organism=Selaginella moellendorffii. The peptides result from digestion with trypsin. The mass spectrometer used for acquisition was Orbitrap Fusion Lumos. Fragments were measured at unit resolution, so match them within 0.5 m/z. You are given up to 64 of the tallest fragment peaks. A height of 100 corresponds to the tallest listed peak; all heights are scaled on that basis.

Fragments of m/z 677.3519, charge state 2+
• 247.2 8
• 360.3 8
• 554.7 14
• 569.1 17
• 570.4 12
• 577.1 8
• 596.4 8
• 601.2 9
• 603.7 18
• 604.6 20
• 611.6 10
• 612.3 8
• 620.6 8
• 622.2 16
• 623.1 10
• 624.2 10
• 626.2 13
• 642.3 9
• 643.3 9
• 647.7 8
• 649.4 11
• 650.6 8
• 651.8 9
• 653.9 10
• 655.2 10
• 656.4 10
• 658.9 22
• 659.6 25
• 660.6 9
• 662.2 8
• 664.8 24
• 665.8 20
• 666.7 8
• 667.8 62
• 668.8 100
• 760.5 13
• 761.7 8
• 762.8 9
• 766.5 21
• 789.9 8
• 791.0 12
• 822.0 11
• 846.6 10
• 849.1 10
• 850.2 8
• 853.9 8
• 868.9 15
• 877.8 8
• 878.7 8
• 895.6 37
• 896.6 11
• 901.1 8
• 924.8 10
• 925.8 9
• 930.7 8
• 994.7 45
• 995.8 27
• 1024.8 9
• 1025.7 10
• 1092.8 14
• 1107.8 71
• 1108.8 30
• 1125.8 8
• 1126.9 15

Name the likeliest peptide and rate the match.
#1 FVIVEEEFVDK | almost certain, 99%

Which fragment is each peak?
{"247.2": "b2", "360.3": "b3", "554.7": "y9++", "620.6": "y5-NH3", "668.8": "p-H2O++", "766.5": "y6", "846.6": "b7", "895.6": "y7", "896.6": "y7 M+1", "994.7": "y8", "995.8": "y8 M+1", "1092.8": "b9", "1107.8": "y9", "1108.8": "y9 M+1"}

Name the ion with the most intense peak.
The peak at m/z 668.8 is assigned to p-H2O++, which represents the whole peptide after loss of water.